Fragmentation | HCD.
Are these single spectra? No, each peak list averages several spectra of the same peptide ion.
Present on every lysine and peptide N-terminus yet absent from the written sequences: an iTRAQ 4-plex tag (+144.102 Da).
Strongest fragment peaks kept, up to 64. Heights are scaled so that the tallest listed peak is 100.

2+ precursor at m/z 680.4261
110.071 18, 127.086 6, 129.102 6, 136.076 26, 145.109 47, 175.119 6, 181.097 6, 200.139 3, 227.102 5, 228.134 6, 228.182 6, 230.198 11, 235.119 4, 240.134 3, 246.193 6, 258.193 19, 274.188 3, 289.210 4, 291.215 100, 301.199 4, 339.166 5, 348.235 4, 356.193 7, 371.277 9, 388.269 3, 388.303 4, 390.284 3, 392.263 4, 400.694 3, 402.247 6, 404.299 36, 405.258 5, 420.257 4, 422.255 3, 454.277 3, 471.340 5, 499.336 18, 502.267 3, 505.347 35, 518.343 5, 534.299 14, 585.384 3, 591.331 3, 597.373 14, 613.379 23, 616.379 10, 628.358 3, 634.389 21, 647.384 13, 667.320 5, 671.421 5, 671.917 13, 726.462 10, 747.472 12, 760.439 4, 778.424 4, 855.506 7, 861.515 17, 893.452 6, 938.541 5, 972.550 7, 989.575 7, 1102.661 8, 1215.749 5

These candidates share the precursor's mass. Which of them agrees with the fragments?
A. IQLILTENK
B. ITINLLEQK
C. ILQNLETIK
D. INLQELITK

Best fit: C
Ion matches (b and y): 7 for A, 3 for B, 14 for C and 8 for D.

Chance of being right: 99%
Annotated peaks: y1 = 291.215 | y2 = 404.299 | y3 = 505.347 | y4 = 634.389 | y5 = 747.472 | y6 = 861.515 | y7 = 989.575 | y8 = 1102.661 | b1 = 258.193 | b2 = 371.277 | b3 = 499.336 | b4 = 613.379 | b5 = 726.462 | b6 = 855.506 | y1-NH3 = 274.188 | y4-H2O = 616.379 | y6-H2O++ = 422.255 | y7-NH3 = 972.550 | b7-H2O = 938.541 | a1 = 230.198 | a3 = 471.340 | a4 = 585.384 | parent-H2O++ = 671.421 | parent-NH3++ = 671.917 | internal NL-CO = 200.139 | internal NL = 228.134 | internal LQN = 356.193 | cleaved tag = 145.109